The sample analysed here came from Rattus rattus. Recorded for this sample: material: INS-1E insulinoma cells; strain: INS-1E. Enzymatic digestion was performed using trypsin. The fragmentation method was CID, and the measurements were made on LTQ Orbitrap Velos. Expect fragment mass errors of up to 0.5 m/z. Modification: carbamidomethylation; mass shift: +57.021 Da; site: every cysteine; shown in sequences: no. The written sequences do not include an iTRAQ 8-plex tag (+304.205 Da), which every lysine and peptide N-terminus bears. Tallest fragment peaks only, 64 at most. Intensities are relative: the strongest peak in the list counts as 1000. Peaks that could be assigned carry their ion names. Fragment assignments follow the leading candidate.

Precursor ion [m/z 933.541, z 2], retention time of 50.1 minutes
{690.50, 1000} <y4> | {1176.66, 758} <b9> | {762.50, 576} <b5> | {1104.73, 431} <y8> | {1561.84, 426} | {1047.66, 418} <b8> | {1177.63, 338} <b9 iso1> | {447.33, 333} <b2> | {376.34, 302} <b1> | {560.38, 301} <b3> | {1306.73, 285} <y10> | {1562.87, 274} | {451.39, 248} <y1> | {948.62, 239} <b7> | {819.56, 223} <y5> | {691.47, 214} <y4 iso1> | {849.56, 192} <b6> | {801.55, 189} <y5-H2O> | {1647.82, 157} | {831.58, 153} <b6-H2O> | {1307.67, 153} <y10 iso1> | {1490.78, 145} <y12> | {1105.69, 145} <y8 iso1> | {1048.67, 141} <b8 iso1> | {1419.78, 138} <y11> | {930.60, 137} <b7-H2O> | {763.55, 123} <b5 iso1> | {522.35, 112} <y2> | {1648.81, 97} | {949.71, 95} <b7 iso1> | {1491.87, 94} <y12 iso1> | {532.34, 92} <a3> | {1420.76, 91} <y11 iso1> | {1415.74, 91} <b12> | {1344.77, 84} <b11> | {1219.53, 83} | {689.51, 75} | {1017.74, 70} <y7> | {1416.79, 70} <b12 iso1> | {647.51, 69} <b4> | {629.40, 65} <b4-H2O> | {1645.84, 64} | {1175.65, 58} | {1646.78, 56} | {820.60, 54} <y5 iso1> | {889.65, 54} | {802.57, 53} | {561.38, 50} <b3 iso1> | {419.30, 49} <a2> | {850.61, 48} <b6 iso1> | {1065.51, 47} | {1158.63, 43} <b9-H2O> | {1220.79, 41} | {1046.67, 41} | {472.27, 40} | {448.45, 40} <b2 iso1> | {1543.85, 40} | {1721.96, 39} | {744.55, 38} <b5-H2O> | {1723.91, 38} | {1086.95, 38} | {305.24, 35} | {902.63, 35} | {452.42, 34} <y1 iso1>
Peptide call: AAISDSVVEPAAK
Confidence in the match: high
Also possible: none in contention
Chemical formula: C68[13C]14H140N20[15N]2O26
Protein: Villin-1 (Vil1, A6JVU7)
Residues: 238-250
Measured neutral mass: 1865.067 Da
Order taken from the database: P10-A11